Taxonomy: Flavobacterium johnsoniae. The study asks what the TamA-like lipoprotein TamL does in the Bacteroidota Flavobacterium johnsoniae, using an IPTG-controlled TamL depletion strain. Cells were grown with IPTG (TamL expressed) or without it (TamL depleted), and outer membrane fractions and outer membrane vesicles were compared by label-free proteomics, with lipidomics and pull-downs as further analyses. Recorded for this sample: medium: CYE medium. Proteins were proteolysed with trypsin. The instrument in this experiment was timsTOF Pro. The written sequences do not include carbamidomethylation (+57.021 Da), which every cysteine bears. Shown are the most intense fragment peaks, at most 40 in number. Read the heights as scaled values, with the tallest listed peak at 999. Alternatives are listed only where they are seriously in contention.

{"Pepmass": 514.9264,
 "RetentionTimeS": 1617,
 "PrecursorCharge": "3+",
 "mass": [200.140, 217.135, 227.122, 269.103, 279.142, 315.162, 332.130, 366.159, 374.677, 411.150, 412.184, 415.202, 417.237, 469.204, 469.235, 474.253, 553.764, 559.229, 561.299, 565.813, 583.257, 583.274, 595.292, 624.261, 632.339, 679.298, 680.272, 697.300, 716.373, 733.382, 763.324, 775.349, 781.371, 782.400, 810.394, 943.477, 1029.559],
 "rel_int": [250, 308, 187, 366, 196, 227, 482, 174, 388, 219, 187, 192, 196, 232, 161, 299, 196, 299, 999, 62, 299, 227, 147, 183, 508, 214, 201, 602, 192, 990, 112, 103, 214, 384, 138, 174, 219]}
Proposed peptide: NIHMSNITASNVNK [highly likely]
Chemical formula: C63H107N21O22S
Bond coverage: 5 of 13
Taxon: Flavobacterium johnsoniae
Neutral mass: 1541.757 Da
Order not shown by the fragments: N1-S5, S10-K14
Peaks accounted for:
200.140	a2
561.299	y5
583.257	b5
583.274	b11-H2O²⁺
632.339	y6
679.298	b6-H2O
680.272	b6-NH3
697.300	b6
733.382	y7
782.400	a7
810.394	b7
943.477	y9-NH3